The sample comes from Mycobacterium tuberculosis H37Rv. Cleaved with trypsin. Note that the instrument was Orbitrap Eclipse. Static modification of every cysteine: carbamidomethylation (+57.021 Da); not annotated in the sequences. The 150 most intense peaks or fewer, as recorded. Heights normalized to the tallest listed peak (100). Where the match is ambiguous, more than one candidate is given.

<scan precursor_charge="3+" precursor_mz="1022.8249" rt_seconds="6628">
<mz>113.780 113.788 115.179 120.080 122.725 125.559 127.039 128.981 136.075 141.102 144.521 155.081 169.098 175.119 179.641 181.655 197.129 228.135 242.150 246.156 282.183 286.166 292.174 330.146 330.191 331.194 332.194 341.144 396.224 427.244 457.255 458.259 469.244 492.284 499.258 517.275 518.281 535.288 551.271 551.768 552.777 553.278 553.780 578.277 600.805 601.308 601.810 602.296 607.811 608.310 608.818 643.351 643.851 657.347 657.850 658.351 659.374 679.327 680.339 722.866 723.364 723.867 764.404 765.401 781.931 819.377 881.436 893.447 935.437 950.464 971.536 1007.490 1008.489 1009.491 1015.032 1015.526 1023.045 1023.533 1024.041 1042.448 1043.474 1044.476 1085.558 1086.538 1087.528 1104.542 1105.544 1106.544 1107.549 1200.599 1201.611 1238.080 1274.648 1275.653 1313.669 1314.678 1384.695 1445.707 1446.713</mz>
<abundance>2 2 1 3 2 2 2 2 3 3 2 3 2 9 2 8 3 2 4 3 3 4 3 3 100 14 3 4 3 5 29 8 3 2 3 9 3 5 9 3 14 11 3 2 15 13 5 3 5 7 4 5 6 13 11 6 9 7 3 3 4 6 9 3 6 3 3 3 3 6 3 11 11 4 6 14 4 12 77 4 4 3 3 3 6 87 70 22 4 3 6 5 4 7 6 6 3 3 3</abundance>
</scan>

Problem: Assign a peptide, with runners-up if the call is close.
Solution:
* VPALNPHQIDDLMMGCGLPGGESGFNIAR - 0.99

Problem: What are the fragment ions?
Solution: [(175.119, "y1"), (246.156, "y2"), (764.404, "y7"), (893.447, "y8"), (950.464, "y9"), (1007.490, "y10"), (1104.542, "y11"), (552.777, "y11 2+"), (1274.648, "y13"), (197.129, "b2"), (1200.599, "b11"), (600.805, "b11 2+"), (657.347, "b12 2+"), (722.866, "b13 2+"), (1086.538, "y11-H2O"), (282.183, "internal-PAL"), (341.144, "internal-PGGE"), (396.224, "internal-PALN"), (120.080, "imm(F)"), (553.278, "y11 2+ 13C"), (553.780, "y11 2+ 13C2"), (601.308, "b11 2+ 13C"), (601.810, "b11 2+ 13C2"), (657.850, "b12 2+ 13C"), (658.351, "b12 2+ 13C2"), (723.364, "b13 2+ 13C"), (723.867, "b13 2+ 13C2"), (765.401, "y7 13C"), (1008.489, "y10 13C"), (1009.491, "y10 13C2"), (1105.544, "y11 13C"), (1106.544, "y11 13C2"), (1107.549, "y11 13C3"), (1275.653, "y13 13C")]

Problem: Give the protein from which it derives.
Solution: Probable beta-ketoacyl CoA thiolase FadA3 (fadA3, O53422), residues 42 to 70.